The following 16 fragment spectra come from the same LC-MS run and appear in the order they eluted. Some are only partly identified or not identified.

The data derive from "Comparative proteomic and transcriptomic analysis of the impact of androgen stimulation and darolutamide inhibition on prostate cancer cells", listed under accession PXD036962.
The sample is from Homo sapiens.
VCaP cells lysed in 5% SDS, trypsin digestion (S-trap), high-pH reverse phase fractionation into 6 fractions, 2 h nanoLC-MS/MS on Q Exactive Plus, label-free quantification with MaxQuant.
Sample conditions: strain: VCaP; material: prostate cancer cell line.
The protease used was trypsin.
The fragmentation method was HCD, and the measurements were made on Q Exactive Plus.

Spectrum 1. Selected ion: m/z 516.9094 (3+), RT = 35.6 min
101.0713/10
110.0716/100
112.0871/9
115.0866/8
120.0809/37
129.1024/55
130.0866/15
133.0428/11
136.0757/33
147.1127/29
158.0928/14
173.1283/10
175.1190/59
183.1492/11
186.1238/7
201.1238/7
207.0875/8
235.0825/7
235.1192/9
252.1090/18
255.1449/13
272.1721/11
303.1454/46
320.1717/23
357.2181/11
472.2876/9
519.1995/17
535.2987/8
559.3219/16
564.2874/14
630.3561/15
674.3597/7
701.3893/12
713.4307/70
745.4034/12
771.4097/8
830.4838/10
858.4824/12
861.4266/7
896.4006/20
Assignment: FHSM(ox)PAC(cam)AASSLPR at M+1 (0.99)
Ion assignments: y1 175.12, y2 272.17, y4 472.29, y5 559.32, y6 630.36, y7 701.39, y8 861.43, b4 519.20, y1-NH3 158.09, y2-NH3 255.14, immonium H 110.07, immonium R-NH3 112.09, immonium F 120.08, immonium C(cam) 133.04

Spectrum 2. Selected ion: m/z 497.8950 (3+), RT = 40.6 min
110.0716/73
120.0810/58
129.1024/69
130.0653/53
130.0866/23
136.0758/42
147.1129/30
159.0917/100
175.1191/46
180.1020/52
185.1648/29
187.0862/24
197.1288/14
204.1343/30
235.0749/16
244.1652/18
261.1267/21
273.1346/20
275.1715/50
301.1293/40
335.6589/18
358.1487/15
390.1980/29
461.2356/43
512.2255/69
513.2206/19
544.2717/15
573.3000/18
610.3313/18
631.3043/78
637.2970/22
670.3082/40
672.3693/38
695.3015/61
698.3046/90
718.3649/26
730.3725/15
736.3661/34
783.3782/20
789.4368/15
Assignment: HYGPGWVSM(ox)AN(deam)AGK (0.99)
Ion assignments: y1 147.11, y2 204.13, y3 275.17, y4 390.20, y5 461.24, y7 695.30, b2 301.13, b3 358.15, b5 512.23, b6 698.30, y1-H2O 129.10, y1-NH3 130.09, y6-CH4SO 544.27, y7-CH4SO 631.30, y8-CH4SO 730.37, a2 273.13, a6 670.31, int SM(ox) 235.07, immonium H 110.07, immonium Y 136.08, immonium W 159.09

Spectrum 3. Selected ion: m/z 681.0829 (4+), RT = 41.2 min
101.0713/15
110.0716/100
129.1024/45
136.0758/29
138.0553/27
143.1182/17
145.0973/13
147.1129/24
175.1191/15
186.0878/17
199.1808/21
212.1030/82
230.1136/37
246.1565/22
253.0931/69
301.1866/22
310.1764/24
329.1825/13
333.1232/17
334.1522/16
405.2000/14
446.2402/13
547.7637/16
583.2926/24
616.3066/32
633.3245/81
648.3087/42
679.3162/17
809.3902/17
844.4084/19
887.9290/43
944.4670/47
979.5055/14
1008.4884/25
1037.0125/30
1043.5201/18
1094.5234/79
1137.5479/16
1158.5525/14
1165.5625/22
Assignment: ASAVTAM(ox)GQLSSQGLHAPTSPEHAEAR at M+1 (0.99)
Ion assignments: y1 175.12, y2 246.16, y4 446.24, y5 583.29, y7 809.39, y7²⁺ 405.20, y10 1094.52, y10²⁺ 547.76, y11 1165.56, y16²⁺ 844.41, y17²⁺ 887.93, y18²⁺ 944.47, y19²⁺ 1008.49, y20²⁺ 1037.01, b3 230.11, b4 329.18, b7 648.31, y22-NH3²⁺ 1137.55, b3-H2O 212.10, a4 301.19, int GQ 186.09, int M(ox)GQ 333.12, immonium Q 101.07, immonium H 110.07

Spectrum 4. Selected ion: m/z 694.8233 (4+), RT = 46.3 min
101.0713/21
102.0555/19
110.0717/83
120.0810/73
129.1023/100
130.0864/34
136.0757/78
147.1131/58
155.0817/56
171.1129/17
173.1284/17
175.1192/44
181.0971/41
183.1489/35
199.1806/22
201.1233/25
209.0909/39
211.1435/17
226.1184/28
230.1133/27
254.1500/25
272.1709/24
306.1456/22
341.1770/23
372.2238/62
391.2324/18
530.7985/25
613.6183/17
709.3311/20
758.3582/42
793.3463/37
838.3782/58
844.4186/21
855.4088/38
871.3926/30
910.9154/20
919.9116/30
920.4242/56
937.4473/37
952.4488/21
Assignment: KQTM(ox)GFEVPGVSSEEN(deam)GHSFHTPQK at M+1 (0.90)
Ion assignments: y1 147.11, y3 372.22, y7 844.42, y14²⁺ 793.35, y16²⁺ 871.39, y17²⁺ 919.91, y17³⁺ 613.62, b6 709.33, b7 838.38, b8 937.45, y1-H2O 129.10, y1-NH3 130.09, y17-H2O²⁺ 910.92, b2-H2O²⁺ 120.08, b3-NH3 341.18, b8-NH3 920.42, int PG 155.08, int PQ 226.12, int QT 230.11, int VPG 254.15, immonium Q 101.07, immonium E 102.06, immonium H 110.07

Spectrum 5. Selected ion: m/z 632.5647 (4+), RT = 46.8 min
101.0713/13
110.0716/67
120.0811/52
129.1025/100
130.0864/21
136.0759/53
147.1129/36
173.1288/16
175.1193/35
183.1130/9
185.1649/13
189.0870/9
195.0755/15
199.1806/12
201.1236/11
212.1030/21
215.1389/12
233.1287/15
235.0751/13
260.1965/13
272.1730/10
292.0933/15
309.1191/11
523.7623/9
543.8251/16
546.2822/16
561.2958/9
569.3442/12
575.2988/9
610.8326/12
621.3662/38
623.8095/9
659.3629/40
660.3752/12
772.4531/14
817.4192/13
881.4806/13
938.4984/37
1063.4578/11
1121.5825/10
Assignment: M(ox)SIASSHGGHPLDVPDHIIAYHR at M+1 (0.90)
Ion assignments: y1 175.12, y4 546.28, y5 659.36, y6 772.45, y9 1121.58, y9²⁺ 561.30, y10²⁺ 610.83, b2 235.08, immonium H 110.07, immonium Y 136.08

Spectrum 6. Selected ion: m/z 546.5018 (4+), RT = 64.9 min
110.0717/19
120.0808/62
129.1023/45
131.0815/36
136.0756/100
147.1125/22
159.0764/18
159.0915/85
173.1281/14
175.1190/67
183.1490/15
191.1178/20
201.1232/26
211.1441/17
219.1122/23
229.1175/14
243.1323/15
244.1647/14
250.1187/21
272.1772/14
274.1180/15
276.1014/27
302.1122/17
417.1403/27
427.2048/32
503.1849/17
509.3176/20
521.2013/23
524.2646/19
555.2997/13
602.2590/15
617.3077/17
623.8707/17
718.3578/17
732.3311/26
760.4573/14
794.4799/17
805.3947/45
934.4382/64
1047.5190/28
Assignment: SAM(ox)QSVVDDWIESYKHDR at M+1 (0.99)
Ion assignments: y1 175.12, y3 427.20, y4 555.30, y5 718.36, y6 805.39, y7 934.44, y8 1047.52, y8²⁺ 524.26, y9²⁺ 617.31, y11²⁺ 732.33, b2 159.08, b5 521.20, b4-NH3 417.14, b6-H2O 602.26, a2 131.08, int IE 243.13, int DW-CO 274.12, int M(ox)Q 276.10, int DW 302.11, immonium H 110.07, immonium Y 136.08, immonium W 159.09

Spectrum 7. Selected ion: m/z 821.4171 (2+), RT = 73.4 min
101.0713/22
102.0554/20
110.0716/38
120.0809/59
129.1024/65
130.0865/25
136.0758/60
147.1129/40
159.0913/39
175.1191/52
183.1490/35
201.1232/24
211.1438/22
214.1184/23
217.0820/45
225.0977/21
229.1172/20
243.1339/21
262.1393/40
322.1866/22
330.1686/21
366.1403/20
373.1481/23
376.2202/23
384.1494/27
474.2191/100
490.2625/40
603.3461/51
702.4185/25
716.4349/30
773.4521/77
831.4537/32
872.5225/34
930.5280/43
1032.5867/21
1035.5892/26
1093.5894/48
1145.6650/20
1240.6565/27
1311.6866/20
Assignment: TDLEM(ox)YVAVLNTQK at M+1 (0.99)
Ion assignments: y1 147.11, y3 376.22, y4 490.26, y5 603.35, y6 702.42, y7 773.45, y8 872.52, y9 1035.59, b2 217.08, b3 330.17, y1-H2O 129.10, y1-NH3 130.09, immonium Q 101.07, immonium E 102.06, immonium Y 136.08

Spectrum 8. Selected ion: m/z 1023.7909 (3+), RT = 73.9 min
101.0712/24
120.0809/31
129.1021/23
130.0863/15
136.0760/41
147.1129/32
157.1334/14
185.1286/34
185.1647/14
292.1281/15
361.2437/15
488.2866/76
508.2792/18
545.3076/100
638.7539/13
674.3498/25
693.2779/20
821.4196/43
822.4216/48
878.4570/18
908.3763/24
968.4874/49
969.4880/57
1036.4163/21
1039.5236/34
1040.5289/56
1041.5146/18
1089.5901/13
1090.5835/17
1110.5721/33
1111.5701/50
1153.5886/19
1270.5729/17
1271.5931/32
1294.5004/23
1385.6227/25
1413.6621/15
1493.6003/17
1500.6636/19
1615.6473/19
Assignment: ERYEDSQQEEAQYGAMFQEQLM(ox)TLK at M+1 (0.85)
Ion assignments: y1 147.11, y3 361.24, y4 508.28, y7 878.46, y9 1153.59, b5 693.28, b7 908.38, b8 1036.42, b10 1294.50, b12 1493.60, y1-H2O 129.10, y1-NH3 130.09, y9-CH4SO 1089.59, b10-H2O²⁺ 638.75, int YGA 292.13, immonium Q 101.07, immonium F 120.08, immonium Y 136.08

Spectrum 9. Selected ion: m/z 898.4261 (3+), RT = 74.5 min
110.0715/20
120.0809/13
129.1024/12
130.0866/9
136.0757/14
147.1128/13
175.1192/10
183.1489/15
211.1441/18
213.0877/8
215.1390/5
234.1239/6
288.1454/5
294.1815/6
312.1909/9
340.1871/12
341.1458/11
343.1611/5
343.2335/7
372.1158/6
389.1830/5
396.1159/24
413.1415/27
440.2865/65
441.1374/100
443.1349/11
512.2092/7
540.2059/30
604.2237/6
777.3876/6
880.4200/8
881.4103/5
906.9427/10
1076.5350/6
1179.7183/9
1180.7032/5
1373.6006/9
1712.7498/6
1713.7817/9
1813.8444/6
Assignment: CVHCVPLEPFDEDYLNHLEPPVK (0.60)
Ion assignments: y1 147.11, y3 343.23, y4 440.29, y15²⁺ 906.94, y18²⁺ 1076.54, y1-H2O 129.10, y1-NH3 130.09, int PPV 294.18, int PLE 340.19, int PFDED 604.22, immonium H 110.07, immonium F 120.08, immonium Y 136.08

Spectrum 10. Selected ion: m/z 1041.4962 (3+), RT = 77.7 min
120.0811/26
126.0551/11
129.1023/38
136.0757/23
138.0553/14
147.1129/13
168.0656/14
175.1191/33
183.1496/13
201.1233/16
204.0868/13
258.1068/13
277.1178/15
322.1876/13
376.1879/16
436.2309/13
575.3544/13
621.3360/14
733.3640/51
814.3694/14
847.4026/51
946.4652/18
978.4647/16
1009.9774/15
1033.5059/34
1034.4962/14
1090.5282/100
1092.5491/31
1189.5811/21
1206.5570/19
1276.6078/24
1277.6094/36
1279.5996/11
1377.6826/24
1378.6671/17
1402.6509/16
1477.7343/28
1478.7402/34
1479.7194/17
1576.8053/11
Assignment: TEQGGAHFSVSSLAEGSVTSVGSVNPAENFR at M+1 (0.55); TEQ(deam)GGAHFSVSSLAEGSVTSVGSVNPAENFR (0.15)
Either deamidation, or the instrument picked a heavier isotope.
Ion assignments for the leading candidate: y1 175.12, y2 322.19, y3 436.23, y6 733.36, y7 847.40, y9 1033.51, y10 1090.53, y13 1377.68, b17-H2O²⁺ 814.37, int SL 201.12, int EQ 258.11, immonium F 120.08

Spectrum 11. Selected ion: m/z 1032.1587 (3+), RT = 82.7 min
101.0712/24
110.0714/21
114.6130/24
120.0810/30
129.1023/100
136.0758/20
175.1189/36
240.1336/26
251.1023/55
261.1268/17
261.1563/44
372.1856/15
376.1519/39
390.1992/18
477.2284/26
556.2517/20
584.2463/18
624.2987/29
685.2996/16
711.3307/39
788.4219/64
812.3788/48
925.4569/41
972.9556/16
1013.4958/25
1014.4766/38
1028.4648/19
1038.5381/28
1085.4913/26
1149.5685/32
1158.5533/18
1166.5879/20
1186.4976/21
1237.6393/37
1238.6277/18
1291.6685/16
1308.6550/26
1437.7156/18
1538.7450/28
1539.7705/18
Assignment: DYPAHTEEDKQIQTEAAQLLTSFSEKN at M+1 (0.95)
Ion assignments: y2 261.16, y3 390.20, y4 477.23, y5 624.30, y6 711.33, y7 812.38, y8 925.46, y9 1038.54, y10 1166.59, y11 1237.64, y12 1308.66, y13 1437.72, y14 1538.75, b3 376.15, b5 584.25, b6 685.30, b10 1186.50, b18²⁺ 1028.46, y3-H2O 372.19, y10-NH3 1149.57, y12-NH3 1291.67, a2 251.10, a5 556.25, immonium Q 101.07, immonium H 110.07, immonium F 120.08, immonium Y 136.08

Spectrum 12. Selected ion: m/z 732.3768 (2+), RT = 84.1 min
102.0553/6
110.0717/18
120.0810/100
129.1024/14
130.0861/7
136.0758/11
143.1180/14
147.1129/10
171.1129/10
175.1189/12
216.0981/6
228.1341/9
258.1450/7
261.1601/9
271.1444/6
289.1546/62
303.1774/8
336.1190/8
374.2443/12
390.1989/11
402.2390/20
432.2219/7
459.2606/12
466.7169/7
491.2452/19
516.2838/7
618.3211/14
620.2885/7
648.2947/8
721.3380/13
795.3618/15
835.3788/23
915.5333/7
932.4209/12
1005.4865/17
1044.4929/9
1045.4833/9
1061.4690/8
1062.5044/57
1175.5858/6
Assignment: (fo)-LFIGGLNTETNEK (0.90)
Ion assignments: y1 147.11, y3 390.20, y4 491.25, y5 620.29, y6 721.34, y7 835.38, y9 1005.49, y10 1062.50, y11 1175.59, b2 289.15, b3 402.24, b4 459.26, b5 516.28, y1-H2O 129.10, y1-NH3 130.09, y2-H2O 258.15, y10-H2O 1044.49, y10-NH3 1045.48, b2-H2O 271.14, a2 261.16, a3 374.24, int IG-CO 143.12, int IG 171.11, int NT 216.10, int LN 228.13, immonium E 102.06, immonium F 120.08

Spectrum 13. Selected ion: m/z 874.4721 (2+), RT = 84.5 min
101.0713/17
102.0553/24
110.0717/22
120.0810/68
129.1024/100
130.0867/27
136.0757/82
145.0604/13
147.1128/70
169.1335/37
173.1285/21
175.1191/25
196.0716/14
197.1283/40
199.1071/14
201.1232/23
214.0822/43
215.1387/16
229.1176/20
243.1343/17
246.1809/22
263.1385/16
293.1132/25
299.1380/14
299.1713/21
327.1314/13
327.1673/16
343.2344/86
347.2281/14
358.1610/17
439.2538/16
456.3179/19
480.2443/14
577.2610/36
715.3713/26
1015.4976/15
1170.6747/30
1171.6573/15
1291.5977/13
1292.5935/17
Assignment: KFDADPVELFEIPVK at M+1 (0.90)
Ion assignments: y1 147.11, y2 246.18, y3 343.23, y4 456.32, y10 1170.67, b5 577.26, y1-H2O 129.10, y1-NH3 130.09, int PVEL 439.25, immonium E 102.06, immonium F 120.08

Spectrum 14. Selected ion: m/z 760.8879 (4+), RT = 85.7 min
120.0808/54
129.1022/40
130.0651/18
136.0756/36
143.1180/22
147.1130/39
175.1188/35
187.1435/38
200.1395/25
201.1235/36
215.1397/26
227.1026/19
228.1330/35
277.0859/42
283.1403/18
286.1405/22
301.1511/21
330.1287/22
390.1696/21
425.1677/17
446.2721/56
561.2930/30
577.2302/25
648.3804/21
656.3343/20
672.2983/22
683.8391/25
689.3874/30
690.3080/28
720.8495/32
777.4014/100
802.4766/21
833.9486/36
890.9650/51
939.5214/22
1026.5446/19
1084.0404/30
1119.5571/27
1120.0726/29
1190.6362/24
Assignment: NSVM(ox)ELIAN(deam)GTLNILEEENHIKDALSR (0.90)
Ion assignments: y1 175.12, y4 446.27, y5 561.29, y6 689.39, y7 802.48, y8 939.52, y11²⁺ 656.33, y12²⁺ 720.85, y13²⁺ 777.40, y14²⁺ 833.95, y15²⁺ 890.97, y18²⁺ 1026.54, y19²⁺ 1084.04, y20²⁺ 1119.56, b3 301.15, b5 577.23, b6 690.31, b3-H2O 283.14, b6-H2O 672.30, int TL-CO 187.14, int LN-CO 200.14, int LS 201.12, int TL 215.14, int LN 228.13, int M(ox)E 277.09, int M(ox)EL 390.17

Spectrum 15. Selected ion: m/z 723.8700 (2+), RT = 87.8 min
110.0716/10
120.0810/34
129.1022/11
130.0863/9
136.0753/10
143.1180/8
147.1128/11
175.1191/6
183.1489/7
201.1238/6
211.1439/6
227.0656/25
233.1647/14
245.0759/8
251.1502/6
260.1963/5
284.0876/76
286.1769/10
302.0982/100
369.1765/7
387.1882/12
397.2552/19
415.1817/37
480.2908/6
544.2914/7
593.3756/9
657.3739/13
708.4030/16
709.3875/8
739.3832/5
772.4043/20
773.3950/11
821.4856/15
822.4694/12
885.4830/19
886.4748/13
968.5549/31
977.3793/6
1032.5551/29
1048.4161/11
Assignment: (fo)-DTGIFLDLM(ox)HLK (0.90)
Ion assignments: y1 147.11, y2 260.20, y3 397.26, y4 544.29, y5 657.37, y6 772.40, y7 885.48, y8 1032.56, b2 245.08, b3 302.10, b4 415.18, y1-H2O 129.10, y1-NH3 130.09, y4-CH4SO 480.29, y5-CH4SO 593.38, y6-CH4SO 708.40, y7-CH4SO 821.49, y8-CH4SO 968.55, b2-H2O 227.07, b3-H2O 284.09, a4 387.19, int HL 251.15, immonium H 110.07, immonium F 120.08

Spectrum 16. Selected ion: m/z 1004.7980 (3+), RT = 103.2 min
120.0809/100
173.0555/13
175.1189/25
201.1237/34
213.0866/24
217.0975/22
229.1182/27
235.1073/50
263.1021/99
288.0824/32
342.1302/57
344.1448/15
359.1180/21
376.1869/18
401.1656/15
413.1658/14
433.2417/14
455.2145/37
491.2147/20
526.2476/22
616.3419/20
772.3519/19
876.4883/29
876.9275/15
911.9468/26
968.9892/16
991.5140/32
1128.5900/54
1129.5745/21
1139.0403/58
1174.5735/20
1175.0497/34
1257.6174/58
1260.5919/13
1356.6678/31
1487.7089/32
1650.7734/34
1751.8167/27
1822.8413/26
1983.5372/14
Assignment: FDLDGDAPDEIATYMVEHDFILQAER at M+2 (0.99)
Ion assignments: y1 175.12, y5 616.34, y7 876.49, y8 991.51, y9 1128.59, y10 1257.62, y11 1356.67, y12 1487.71, y13 1650.77, y14 1751.82, y15²⁺ 911.95, y19²⁺ 1139.04, y20²⁺ 1174.57, y22²⁺ 1260.59, b2 263.10, b3 376.19, b4 491.21, a2 235.11, int DG 173.06, int DL-CO 201.12, int PD 213.09, int DL 229.12, int DGD 288.08, int PDE 342.13, int DLD 344.14, int DGDA 359.12, int DLDG 401.17, int APDE 413.17, int PDEI 455.21, int PDEIA 526.25, immonium F 120.08